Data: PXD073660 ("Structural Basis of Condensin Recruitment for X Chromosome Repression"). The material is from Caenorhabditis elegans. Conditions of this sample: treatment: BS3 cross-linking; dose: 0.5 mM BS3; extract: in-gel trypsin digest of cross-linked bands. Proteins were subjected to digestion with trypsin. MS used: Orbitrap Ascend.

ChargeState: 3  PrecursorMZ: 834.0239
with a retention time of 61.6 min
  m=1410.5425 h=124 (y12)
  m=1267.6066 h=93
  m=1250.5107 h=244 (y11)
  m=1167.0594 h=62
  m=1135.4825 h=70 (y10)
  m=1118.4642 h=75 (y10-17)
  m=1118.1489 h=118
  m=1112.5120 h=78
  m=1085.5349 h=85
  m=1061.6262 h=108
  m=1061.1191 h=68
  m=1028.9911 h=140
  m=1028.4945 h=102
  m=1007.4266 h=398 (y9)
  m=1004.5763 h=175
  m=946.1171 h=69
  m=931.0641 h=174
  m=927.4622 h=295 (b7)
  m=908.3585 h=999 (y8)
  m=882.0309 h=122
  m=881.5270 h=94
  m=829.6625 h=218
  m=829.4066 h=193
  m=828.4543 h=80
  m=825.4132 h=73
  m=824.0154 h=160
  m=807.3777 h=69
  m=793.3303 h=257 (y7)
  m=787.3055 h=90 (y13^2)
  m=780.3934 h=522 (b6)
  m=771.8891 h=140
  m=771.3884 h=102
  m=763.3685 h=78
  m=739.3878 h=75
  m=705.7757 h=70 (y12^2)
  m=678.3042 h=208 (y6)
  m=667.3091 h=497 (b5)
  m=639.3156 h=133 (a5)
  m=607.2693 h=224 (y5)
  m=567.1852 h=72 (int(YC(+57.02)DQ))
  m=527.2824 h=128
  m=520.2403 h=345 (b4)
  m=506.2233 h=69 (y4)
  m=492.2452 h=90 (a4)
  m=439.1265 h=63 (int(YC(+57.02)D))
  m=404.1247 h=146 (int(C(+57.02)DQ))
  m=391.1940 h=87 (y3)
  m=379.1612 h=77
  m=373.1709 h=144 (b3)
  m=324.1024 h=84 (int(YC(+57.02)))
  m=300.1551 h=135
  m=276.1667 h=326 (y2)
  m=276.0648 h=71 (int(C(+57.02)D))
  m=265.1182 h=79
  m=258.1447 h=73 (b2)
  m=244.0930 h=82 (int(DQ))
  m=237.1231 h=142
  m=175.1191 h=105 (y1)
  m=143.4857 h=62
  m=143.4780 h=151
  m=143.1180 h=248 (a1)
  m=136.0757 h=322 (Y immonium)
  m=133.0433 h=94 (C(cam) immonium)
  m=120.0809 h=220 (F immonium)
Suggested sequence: (+57.02)-ISDFFLFYC(+57.02)DQVDDATDDTR
Est. probability: 70%
Not ruled out: other, 30%